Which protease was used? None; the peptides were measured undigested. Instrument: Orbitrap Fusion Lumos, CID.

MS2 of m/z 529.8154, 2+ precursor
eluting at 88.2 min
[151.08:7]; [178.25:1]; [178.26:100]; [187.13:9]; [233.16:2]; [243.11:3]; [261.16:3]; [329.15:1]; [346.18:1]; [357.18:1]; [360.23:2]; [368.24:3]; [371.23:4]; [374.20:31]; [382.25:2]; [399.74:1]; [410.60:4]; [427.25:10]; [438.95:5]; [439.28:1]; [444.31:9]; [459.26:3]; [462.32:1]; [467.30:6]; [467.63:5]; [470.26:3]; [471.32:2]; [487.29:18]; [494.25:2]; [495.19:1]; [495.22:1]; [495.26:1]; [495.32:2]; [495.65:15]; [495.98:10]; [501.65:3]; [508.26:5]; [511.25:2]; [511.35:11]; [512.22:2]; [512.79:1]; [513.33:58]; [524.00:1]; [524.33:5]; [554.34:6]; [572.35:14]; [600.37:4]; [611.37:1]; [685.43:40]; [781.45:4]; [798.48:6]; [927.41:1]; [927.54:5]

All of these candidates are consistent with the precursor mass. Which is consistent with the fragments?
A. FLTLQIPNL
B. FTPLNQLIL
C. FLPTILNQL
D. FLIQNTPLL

C. Matched b and y ions by option: 3 for A, 4 for B, 9 for C and 3 for D.

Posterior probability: 99%
Assignments:
233.16 a2+
261.16 b2+
357.18 y3-NH3+
374.20 y3+
459.26 b4+
470.26 y4-NH3+
487.29 y4+
554.34 b5-H2O+
572.35 b5+
600.37 y5+
685.43 b6+
798.48 y7+
927.54 b8+